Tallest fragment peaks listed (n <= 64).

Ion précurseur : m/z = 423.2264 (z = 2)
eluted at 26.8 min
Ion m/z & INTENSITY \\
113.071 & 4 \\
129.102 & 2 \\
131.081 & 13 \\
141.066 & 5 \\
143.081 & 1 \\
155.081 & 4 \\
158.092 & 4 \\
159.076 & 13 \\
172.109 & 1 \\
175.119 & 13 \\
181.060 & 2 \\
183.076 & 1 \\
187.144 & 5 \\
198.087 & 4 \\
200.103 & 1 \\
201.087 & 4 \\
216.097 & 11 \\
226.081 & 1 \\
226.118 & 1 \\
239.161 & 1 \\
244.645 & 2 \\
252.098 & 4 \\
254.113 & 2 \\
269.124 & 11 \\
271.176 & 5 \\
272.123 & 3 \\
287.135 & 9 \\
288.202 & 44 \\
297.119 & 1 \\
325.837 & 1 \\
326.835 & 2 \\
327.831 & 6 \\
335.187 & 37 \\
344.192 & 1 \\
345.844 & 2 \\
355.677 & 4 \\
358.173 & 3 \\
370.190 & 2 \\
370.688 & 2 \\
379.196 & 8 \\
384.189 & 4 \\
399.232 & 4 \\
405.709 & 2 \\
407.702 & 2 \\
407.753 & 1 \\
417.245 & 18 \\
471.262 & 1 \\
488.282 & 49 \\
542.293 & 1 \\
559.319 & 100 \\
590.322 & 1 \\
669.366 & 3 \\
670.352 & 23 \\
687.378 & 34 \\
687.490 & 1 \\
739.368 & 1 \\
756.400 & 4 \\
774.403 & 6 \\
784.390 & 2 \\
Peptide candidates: {"ASQAAELR": "99%"}
Molecular formula: C34H60N12O13 | Theoretical neutral mass: 844.4403 Da | Precursor mass error: -2.4 ppm | Protein match: ADP-ribose glycohydrolase MACROD1 (MACROD1, Q9BQ69) | Protein positions: 237-244 | Taxon: Homo sapiens | Neutral mass: 844.438 Da
Explained peaks:
559.319 y5+
488.282 y4+
288.202 y2+
335.187 y6-H2O++
687.378 y6+
670.352 y6-NH3+
417.245 y3+
131.081 a2+
175.119 y1+
159.076 b2+
216.097 internal-SQ
269.124 b3-H2O+
287.135 b3+
379.196 y7-NH3++
774.403 y7+
141.066 b2-H2O+
271.176 y2-NH3+
756.400 y7-H2O+
158.092 y1-NH3+
201.087 internal-AE
198.087 internal-SQ-H2O
399.232 y3-H2O+
272.123 internal-AAE
669.366 y6-H2O+
358.173 b4+
254.113 internal-AAE-H2O
244.645 y4++
200.103 internal-QA
183.076 internal-AE-H2O
143.081 internal-AA
542.293 y5-NH3+
344.192 y6++
172.109 internal-QA-CO

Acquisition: The sample was prepared from Homo sapiens. Spectra were acquired by HCD fragmentation.